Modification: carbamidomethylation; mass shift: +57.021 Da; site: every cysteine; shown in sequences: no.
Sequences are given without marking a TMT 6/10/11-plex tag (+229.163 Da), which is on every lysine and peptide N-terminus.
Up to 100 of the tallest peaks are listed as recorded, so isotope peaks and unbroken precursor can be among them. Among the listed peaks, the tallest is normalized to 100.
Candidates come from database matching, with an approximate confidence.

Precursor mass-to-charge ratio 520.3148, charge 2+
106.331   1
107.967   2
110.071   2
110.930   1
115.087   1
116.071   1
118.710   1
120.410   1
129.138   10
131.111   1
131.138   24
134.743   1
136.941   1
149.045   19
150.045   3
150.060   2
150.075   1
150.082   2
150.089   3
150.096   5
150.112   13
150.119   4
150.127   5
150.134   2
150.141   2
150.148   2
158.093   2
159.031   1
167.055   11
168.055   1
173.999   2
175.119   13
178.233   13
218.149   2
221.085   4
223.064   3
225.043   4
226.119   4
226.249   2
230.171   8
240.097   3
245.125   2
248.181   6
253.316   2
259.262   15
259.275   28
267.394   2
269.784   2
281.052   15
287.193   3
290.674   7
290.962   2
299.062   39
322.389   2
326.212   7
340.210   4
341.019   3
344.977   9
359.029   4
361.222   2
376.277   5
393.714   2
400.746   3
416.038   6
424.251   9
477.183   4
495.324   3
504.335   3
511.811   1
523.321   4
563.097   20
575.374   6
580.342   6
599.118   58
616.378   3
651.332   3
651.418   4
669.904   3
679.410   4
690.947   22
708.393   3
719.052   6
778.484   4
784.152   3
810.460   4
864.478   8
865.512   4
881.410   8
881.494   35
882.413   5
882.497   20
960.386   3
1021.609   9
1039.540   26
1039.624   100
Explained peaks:
m/z 175.119: y1
m/z 361.222: y3
m/z 616.378: y6
m/z 287.193: b1
m/z 424.251: b2
m/z 523.321: b3
m/z 580.342: b4
m/z 290.674: b4²⁺
m/z 679.410: b5
m/z 340.210: b5²⁺
m/z 778.484: b6
m/z 865.512: b7
m/z 158.093: y1-NH3
m/z 245.125: y2-NH3
m/z 495.324: a3
m/z 651.418: a5
m/z 1039.624: precursor
m/z 110.071: immonium H
m/z 230.171: tag ion
m/z 129.138: reporter ion
m/z 131.138: reporter ion
Possible identities:
- GHVGVVSR	good, 90%
Calculated monoisotopic mass: 1038.6137 Da
Error: +1.3 ppm
Intensity explained: 29%
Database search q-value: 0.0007
Species: Bacillus subtilis
Neutral mass: 1038.615 Da
Order taken from the database: none

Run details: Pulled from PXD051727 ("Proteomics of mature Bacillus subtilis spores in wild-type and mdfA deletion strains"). The specimen is from Bacillus subtilis PY79. Conditions of this sample: strain: PY79; material: mature spores; extract: high pH reversed-phase peptide fraction; fraction: 7. The proteins underwent trypsin digestion. MS/MS acquired on Orbitrap Fusion.